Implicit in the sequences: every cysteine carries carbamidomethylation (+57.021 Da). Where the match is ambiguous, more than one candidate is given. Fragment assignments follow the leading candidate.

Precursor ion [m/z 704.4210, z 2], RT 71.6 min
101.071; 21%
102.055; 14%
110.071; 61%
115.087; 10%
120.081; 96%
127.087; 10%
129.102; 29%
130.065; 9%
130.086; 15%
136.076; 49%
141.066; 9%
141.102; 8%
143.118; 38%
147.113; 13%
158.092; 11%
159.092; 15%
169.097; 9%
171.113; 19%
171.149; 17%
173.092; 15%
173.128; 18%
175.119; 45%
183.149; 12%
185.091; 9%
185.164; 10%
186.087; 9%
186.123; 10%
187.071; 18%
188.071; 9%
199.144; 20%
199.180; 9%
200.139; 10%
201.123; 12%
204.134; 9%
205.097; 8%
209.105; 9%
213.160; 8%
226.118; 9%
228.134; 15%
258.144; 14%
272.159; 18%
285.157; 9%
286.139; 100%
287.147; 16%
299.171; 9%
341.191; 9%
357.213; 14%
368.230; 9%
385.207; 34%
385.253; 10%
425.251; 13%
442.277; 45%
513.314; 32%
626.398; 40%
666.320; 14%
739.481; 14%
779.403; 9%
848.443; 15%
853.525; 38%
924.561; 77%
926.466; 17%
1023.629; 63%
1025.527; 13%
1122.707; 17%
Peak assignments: y1 +R = 175.12 | y3 +PL = 385.25 | y4 +G = 442.28 | y5 +A = 513.31 | y6 +L = 626.40 | y7 +I = 739.48 | y8 +N = 853.53 | y9 +A = 924.56 | y10 +V = 1023.63 | y11 +V = 1122.71 | b2 +AD = 187.07 | b3 +V = 286.14 | b4 +V = 385.21 | y1-NH3 = 158.09 | y3-NH3 = 368.23 | y4-NH3 = 425.25 | a3 = 258.14 | a4 = 357.21 | int(VA-CO) = 143.12 | int(VA) = 171.11 | int(VV-CO) = 171.15 | int(AN) = 186.09 | int(VV) = 199.14 | int(NI-CO) = 200.14 | int(AGP) = 226.12 | int(NI) = 228.13 | int(VAN) = 285.16 | int(ANI) = 299.17
Putative peptide: ADVVVANILAGPLR, probability 99%
Formula: C63H110N18O18; Calculated mass: 1406.8245 Da; Error: +2.1 ppm; Share of listed intensity explained: 55%; Backbone bonds with an ion: 11 of 13; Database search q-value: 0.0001; Source protein: Ribosomal protein L11 methyltransferase (prmA, P0A8T3); Location: 224-237; Measured neutral mass: 1406.827 Da; Residues the ladder does not order: A1-D2, P12-L13
Probable second peptide in the scan: TAVLVFLGAEYAR [z=2] - b2 = 173.09 | b3 = 272.16 | y6 = 666.32 | y7 = 779.40 | y8 = 926.47

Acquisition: Sample source (organism): Escherichia coli. enzyme=trypsin. Acquisition: HCD on Q Exactive.